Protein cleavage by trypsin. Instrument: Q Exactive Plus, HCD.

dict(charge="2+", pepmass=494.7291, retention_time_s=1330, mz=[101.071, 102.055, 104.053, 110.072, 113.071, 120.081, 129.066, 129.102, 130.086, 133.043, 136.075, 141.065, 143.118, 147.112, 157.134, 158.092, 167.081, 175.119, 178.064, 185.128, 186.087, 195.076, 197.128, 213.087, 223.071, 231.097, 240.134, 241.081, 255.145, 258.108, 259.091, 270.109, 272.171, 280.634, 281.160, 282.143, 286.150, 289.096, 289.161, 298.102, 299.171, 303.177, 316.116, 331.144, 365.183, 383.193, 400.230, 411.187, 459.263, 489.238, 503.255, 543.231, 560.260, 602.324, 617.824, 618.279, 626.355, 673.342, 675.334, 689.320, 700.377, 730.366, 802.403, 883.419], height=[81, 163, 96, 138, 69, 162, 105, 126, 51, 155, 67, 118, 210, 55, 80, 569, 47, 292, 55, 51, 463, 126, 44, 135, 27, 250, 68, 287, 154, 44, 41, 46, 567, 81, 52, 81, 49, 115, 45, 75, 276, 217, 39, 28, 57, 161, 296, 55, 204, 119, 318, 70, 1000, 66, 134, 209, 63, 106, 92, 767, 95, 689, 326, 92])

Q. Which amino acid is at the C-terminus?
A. Arginine, symbol R.

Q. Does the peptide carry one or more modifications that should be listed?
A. Yes. Modification entry: carbamidomethylation on C5.

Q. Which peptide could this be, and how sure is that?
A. EEGLC[Carbamidomethyl]QPR
Assignment confidence: very high, 99%

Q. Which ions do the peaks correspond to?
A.
175.119,y1+
272.171,y2+
400.230,y3+
560.260,y4+
280.634,y4++
673.342,y5+
730.366,y6+
259.091,b2+
316.116,b3+
158.092,y1-NH3+
255.145,y2-NH3+
543.231,y4-NH3+
241.081,b2-H2O+
298.102,b3-H2O+
411.187,b4-H2O+
102.055,a1+
231.097,a2+
289.096,int(C[Carbamidomethyl]Q)
331.144,int(GLC[Carbamidomethyl])
101.071,imm(Q)
133.043,imm(C(cam))

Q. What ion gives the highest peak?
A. The peak at m/z 560.260 comes from y4+, that is, the last 4 residues (CQPR), charge 1+.

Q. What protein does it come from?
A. FRAS1-related extracellular matrix protein 2 (FREM2, Q5SZK8), residues 2505 to 2512.

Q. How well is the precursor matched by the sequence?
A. Against the calculated m/z of 494.7295, the error is -0.7 ppm.

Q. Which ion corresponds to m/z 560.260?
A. The peak at m/z 560.260 is y4+: the last 4 residues (CQPR), charge 1+.